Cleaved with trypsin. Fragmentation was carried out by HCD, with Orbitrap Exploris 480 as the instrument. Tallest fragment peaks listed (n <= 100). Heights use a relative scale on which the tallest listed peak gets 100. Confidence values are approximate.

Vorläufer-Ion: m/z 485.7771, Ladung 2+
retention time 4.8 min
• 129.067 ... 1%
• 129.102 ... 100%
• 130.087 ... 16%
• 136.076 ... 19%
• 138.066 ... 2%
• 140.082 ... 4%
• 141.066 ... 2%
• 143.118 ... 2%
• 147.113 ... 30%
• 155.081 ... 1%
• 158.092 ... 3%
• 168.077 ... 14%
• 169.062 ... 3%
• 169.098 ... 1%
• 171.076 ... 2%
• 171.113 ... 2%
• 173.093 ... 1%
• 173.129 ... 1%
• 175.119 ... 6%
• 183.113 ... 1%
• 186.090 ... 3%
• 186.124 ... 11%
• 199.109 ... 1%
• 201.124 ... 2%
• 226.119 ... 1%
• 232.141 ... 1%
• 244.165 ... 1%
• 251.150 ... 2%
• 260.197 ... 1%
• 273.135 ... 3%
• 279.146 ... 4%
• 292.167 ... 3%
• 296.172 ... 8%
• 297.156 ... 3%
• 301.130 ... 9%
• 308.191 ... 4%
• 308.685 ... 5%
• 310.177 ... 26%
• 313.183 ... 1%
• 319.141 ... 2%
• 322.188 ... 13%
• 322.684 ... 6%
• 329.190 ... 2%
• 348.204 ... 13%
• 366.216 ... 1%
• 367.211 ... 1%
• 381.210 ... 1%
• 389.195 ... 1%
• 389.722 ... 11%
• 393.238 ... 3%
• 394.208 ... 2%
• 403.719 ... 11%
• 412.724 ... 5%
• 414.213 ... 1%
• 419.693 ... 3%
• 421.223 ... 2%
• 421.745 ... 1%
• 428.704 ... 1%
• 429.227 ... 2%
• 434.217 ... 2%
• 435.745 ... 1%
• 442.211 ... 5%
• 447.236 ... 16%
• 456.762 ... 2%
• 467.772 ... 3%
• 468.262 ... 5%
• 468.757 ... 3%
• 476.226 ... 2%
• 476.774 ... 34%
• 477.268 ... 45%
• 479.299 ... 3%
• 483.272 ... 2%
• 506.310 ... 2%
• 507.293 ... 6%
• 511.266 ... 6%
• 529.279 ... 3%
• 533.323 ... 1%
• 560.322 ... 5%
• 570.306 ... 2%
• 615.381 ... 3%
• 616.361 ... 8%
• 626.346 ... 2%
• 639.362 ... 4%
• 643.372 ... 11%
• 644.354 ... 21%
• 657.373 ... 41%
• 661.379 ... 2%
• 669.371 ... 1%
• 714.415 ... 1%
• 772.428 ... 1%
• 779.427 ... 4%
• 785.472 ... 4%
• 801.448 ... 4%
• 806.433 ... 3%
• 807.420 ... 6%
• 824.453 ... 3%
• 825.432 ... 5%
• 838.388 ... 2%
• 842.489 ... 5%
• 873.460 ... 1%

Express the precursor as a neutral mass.
From (m/z − 1.00728) × 2 we get 969.540 Da.

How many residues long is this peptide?
Length: 8 residues.

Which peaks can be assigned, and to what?
y1 147.113
y2 310.177
y3 447.236
y4 560.322
y5 657.373
y5++ 329.190
y6 785.472
y6++ 393.238
y7 842.489
y7++ 421.745
b2 186.090
b6 661.379
b7++ 412.724
y1-H2O 129.102
y1-NH3 130.087
y2-H2O 292.167
y3-H2O 429.227
b2-H2O 168.077
b2-NH3 169.062
b3-H2O 296.172
b3-NH3 297.156
b4-NH3 394.208
b5-H2O 506.310
b5-NH3 507.293
b6-H2O 643.372
b6-NH3 644.354
b6-H2O++ 322.188
b6-NH3++ 322.684
b7-H2O 806.433
b7-NH3 807.420
b7-H2O++ 403.719
a2 158.092
parent-H2O++ 476.774
parent-NH3++ 477.268
internal GK 186.124
internal LH 251.150
internal HY-CO 273.135
internal HY 301.130
internal PLH 348.204
internal LHY 414.213
internal PLHY 511.266
imm(Y) 136.076

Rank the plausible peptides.
QGKPLHYK
Conf.: 99%

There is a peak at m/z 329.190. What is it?
What appears at m/z 329.190 is y5++, namely the last 5 residues (PLHYK), charge 2+.

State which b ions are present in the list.
b2, b6 and b7.

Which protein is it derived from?
Peptidyl-prolyl cis-trans isomerase CYP19-1 (CYP19-1, Q38900), residues 50 to 57.